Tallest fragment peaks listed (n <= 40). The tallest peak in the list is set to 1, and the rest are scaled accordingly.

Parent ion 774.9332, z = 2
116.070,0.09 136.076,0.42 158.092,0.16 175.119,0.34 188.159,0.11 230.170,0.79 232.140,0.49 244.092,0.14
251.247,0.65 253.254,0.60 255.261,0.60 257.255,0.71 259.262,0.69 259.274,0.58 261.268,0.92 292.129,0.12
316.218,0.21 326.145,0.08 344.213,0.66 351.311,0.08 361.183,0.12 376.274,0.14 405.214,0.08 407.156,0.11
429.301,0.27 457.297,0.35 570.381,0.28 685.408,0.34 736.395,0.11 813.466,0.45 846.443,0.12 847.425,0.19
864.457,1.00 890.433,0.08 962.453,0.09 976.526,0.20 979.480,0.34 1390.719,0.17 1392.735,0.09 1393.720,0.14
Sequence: (+229.16)-NILN(+0.98)QYLVEGR - 0.99
Modifications: a TMT 6/10/11-plex tag on the N-terminus and deamidation on N4 | Elemental formula: C66[13C]4H114N17[15N]O21 | Precursor mass error: +0.5 ppm | Share of listed intensity explained: 56% | Organism: Mytilus galloprovincialis | Observed mass: 1547.852 Da | Order not fixed by the main ion series: L7-V8
Peak labels:
864.457,y7+
230.170,cleaved tag
344.213,b1+
232.140,y2+
813.466,b5+
136.076,imm. Y
457.297,b2+
979.480,y8+
685.408,b4+
175.119,y1+
570.381,b3+
429.301,a2+
316.218,a1+
976.526,b6+
847.425,y7-NH3+
158.092,y1-NH3+
244.092,int. N(+0.98)Q
292.129,int. QY
846.443,y7-H2O+
361.183,y3+
736.395,y6+
407.156,int. N(+0.98)QY
962.453,y8-NH3+
405.214,int. QYL

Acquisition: This one is from Mytilus galloprovincialis. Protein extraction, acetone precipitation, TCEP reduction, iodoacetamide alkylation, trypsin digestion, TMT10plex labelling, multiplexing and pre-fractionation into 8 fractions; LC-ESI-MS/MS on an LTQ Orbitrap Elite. Conditions of this sample: material: oocytes; multiplexed conditions: seawater control, DMSO 1.5 M, ethylene glycol 1.5 M, each cryoprotectant with flash freezing or monitored slow freezing; fraction: 3. Digestion of the proteins employed trypsin. Mass spectrometer used: LTQ Orbitrap Elite.